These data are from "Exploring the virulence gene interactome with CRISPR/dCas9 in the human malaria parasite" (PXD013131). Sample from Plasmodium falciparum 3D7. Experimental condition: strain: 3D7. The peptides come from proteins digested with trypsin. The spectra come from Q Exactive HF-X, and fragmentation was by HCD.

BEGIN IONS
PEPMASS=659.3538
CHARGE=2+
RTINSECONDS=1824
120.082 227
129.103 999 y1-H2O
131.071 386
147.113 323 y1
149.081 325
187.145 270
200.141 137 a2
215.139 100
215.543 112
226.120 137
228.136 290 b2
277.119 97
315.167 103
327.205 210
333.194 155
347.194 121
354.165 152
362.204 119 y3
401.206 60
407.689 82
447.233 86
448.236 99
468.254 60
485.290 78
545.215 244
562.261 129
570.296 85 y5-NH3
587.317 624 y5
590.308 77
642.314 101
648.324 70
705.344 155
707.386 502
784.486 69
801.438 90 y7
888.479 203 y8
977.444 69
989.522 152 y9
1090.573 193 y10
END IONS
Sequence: INTTSTLPQTNK
Confidence in the match: almost certain, 99%
Could also be: n/a
Formula: C55H96N16O21; Intensity explained: 43%; Taxon: Plasmodium falciparum; Order not fixed by the main ion series: I1-N2, T6-L7, P8-Q9, T10-N11